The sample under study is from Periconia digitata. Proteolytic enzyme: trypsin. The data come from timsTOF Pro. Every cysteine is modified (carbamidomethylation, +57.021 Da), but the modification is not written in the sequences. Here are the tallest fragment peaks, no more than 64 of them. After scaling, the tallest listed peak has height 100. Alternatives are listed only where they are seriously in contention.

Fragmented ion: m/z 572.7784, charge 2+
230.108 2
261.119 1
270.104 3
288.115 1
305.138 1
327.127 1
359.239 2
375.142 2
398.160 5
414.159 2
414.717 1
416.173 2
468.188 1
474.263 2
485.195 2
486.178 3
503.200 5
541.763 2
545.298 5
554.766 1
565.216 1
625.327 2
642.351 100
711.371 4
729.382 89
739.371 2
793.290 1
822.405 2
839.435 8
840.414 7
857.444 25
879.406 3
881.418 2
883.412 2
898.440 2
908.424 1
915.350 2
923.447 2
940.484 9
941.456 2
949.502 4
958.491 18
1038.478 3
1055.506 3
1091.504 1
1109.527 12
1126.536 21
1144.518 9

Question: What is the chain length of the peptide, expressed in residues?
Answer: It has 11 residues.

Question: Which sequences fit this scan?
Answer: ADTQSPADLAR, probability 0.99

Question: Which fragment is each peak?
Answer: 270.104 b3-H2O, 288.115 b3, 359.239 y3, 398.160 b4-H2O, 416.173 b4, 474.263 y4, 485.195 b5-H2O, 486.178 b5-NH3, 503.200 b5, 545.298 y5, 625.327 y6-NH3, 642.351 y6, 711.371 y7-H2O, 729.382 y7, 839.435 y8-H2O, 840.414 y8-NH3, 857.444 y8, 940.484 y9-H2O, 941.456 y9-NH3, 958.491 y9, 1055.506 y10-H2O

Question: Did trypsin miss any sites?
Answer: There are none.

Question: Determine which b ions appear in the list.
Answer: b3, b4 and b5.

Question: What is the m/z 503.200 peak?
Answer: m/z 503.200 represents b5, namely the first 5 residues (ADTQS), charge 1+.